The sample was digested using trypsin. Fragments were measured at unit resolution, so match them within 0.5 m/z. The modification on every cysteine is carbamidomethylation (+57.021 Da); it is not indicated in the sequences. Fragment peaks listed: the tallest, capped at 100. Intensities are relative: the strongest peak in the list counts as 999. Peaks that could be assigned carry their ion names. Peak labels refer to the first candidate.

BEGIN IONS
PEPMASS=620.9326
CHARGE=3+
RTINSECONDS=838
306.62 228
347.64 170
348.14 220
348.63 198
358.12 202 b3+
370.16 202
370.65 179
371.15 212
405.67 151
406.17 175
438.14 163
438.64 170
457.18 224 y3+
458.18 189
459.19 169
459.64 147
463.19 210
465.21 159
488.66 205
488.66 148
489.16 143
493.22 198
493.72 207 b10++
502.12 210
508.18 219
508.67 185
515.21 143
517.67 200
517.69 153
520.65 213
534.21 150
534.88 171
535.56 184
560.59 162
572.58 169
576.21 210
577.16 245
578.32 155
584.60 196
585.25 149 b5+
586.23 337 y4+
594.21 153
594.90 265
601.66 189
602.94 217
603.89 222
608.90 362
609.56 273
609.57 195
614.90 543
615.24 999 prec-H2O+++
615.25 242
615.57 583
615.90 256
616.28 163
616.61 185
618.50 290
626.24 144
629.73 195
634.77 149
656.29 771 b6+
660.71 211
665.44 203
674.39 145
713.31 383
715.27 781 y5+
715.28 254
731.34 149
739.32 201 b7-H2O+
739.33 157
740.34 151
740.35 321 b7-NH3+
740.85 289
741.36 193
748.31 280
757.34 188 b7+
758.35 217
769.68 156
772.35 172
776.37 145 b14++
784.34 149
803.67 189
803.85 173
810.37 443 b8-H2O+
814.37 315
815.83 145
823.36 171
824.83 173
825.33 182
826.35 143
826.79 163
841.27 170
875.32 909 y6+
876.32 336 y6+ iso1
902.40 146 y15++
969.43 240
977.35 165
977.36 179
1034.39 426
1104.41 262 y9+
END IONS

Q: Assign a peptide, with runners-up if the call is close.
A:
* GHYLNATAGTCEEM[+15.9949]YK: 99%